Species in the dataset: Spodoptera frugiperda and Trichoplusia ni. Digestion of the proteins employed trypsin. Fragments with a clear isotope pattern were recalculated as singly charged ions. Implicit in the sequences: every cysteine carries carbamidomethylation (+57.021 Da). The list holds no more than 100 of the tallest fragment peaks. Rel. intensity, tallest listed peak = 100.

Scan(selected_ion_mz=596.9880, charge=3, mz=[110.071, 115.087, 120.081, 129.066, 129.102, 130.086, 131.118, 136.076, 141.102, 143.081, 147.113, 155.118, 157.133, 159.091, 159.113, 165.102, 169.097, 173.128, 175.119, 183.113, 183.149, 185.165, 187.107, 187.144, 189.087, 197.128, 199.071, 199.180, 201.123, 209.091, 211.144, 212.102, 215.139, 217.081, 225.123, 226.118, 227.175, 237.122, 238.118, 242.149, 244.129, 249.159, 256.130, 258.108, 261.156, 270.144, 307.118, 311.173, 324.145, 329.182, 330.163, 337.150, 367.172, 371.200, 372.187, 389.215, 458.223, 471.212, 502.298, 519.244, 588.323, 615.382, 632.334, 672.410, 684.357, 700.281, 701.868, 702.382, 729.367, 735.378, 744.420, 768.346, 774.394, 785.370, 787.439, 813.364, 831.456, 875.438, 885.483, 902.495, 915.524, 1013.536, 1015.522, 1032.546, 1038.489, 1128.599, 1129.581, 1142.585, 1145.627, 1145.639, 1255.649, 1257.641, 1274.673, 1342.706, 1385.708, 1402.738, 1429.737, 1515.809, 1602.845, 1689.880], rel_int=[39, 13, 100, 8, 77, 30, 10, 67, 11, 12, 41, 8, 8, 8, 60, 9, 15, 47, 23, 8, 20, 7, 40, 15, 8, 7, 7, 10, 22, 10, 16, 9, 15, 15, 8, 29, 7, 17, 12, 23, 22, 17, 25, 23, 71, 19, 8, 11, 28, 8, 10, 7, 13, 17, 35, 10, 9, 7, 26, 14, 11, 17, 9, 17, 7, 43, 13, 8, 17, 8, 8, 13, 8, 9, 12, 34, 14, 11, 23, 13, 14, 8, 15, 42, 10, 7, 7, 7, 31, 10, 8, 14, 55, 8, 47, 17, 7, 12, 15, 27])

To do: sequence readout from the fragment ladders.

The neutral mass is 1787.942 Da for the 3+ precursor at m/z 596.9880.

Starting from water plus a proton (19.018), the y series reads from the C-terminus:
y1 147.113: +128.095 = K
y2 261.156: +114.043 = N
y4 519.244: +258.088 = a gap consistent with E + E
y 885.483: +366.239 = an open gap
y 1032.546: +147.063 = F
y 1145.627: +113.081 = L/I
y 1274.673: +129.046 = E
y 1402.738: +128.065 = Q
y 1515.809: +113.071 = L/I
y 1602.845: +87.036 = S
y 1689.880: +87.035 = S
What remains between the final y ion and the whole peptide (MH+)? 99.07 = V

So far the sequence reads VSSLQELF[366.239 Da][258.088 Da]NK, with masses in place of the unread parts. Read L as L or I.

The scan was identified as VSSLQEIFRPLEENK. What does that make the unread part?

RPL accounts for the 366.239 gap (calc. 366.238).
EE accounts for the 258.088 gap (calc. 258.085).
The peptide's calculated mass is 1787.942 Da.

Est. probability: 99%
Annotation: {"147.113": "y1", "261.156": "y2", "519.244": "y4", "885.483": "y7", "1032.546": "y8", "1145.627": "y9", "1274.673": "y10", "1402.738": "y11", "701.868": "y11++", "1515.809": "y12", "1602.845": "y13", "1689.880": "y14", "187.107": "b2", "129.102": "y1-H2O", "130.086": "y1-NH3", "244.129": "y2-NH3", "372.187": "y3-H2O", "1015.522": "y8-NH3", "1128.599": "y9-NH3", "1257.641": "y10-NH3", "1385.708": "y11-NH3", "169.097": "b2-H2O", "256.130": "b3-H2O", "159.113": "a2", "173.128": "SL-CO internal", "183.113": "SL-H2O internal", "183.149": "PL-CO internal", "201.123": "SL internal", "211.144": "PL internal", "242.149": "LQ internal", "258.108": "QE internal", "311.173": "SLQ-H2O internal", "329.182": "SLQ internal", "458.223": "SLQE internal", "120.081": "imm. F"}